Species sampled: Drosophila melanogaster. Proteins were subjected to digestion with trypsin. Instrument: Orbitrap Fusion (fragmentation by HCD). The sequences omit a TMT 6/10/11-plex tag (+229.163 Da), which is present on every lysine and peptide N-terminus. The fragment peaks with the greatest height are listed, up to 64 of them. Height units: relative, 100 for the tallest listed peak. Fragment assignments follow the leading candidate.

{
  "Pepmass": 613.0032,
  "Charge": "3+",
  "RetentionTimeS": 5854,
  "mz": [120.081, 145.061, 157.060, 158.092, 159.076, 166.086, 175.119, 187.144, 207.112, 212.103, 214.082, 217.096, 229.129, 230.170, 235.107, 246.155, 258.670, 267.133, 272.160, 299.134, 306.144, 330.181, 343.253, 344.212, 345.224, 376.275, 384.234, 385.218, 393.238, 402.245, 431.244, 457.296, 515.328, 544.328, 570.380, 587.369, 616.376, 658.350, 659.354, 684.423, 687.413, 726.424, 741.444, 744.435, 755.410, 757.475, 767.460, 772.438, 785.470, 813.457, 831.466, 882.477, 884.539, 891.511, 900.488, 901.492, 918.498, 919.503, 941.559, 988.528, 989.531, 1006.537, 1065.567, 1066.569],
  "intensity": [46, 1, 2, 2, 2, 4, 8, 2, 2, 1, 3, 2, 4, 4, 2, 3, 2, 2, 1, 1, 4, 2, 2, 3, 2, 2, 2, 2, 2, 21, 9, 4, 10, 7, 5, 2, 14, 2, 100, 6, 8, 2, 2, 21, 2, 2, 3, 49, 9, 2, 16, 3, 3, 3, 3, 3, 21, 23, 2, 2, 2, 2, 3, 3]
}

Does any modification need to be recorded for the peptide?
No, there is none to report.

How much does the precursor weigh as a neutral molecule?
Neutral mass: 1835.988 Da; formula: (m/z − 1.00728) × 3.

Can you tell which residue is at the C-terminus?
The residue is arginine (R).

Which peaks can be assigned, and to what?
175.119 is y(1) +R; 246.155 is y(2) +A; 345.224 is y(3) +V; 402.245 is y(4) +G; 515.328 is y(5) +L; 616.376 is y(6) +T; 687.413 is y(7) +A; 744.435 is y(8) +G; 831.466 is y(9) +S; 918.498 is y(10) +S; 1065.567 is y(11) +F; 344.212 is b(1) +N; 431.244 is b(2) +S; 544.328 is b(3) +L; 659.354 is b(4) +D; 772.438 is b(5) +L; 919.503 is b(6) +F; 1006.537 is b(7) +S; 158.092 is y(1)-NH3; 229.129 is y(2)-NH3; 384.234 is y(4)-H2O; 385.218 is y(4)-NH3; 726.424 is y(8)-H2O; 813.457 is y(9)-H2O; 900.488 is y(10)-H2O; 755.410 is b(5)-NH3; 901.492 is b(6)-H2O; 988.528 is b(7)-H2O; 891.511 is a(6); 145.061 is int(SG); 207.112 is int(FS-CO); 217.096 is int(FS-H2O); 235.107 is int(FS); 272.160 is int(TLG); 120.081 is imm. F; 230.170 is cleaved tag; 989.531 is b(7)-H2O iso1; 1066.569 is y(11) iso1

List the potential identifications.
NSLDLFSSGATLGVAR
Confidence in the match: 99%